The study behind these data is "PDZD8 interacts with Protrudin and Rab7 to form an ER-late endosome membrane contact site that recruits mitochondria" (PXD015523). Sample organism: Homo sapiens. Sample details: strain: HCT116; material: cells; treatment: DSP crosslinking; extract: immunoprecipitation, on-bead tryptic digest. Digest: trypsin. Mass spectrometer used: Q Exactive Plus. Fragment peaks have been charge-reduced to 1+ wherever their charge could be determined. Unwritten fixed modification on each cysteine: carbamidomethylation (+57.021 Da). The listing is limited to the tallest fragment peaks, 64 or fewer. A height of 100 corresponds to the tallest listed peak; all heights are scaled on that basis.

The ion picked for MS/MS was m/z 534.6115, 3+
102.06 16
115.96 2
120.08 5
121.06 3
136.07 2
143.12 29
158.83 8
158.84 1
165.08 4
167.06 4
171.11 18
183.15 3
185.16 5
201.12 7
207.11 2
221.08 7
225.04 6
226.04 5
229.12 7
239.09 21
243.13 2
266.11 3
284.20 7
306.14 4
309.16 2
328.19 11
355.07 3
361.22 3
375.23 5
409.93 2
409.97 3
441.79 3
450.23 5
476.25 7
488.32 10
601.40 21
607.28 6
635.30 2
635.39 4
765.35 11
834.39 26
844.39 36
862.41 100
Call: AVLVDLEPGTMDSVR
Estimated confidence: confident
Other contenders: -
PTMs: none; Molecular formula: C68H116N18O24S; Error: -0.2 ppm; Explained intensity: 60%; Cleavages seen: 7 of 14; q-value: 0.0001; Measured neutral mass: 1600.813 Da; Order not shown by the fragments: A1-V2, V4-E7, G9-T10, S13-R15
Assigned peaks: {"imm(E)": 102.06, "a(2)": 143.12, "b(2)": 171.11, "internal DL-CO": 201.12, "internal DL": 229.12, "internal LE": 243.13, "b(3)": 284.20, "internal LVD": 328.19, "y(3)": 361.22, "y(4)": 476.25, "y(5)": 607.28, "y(7)": 765.35, "y(8)-H2O": 844.39, "y(8)": 862.41}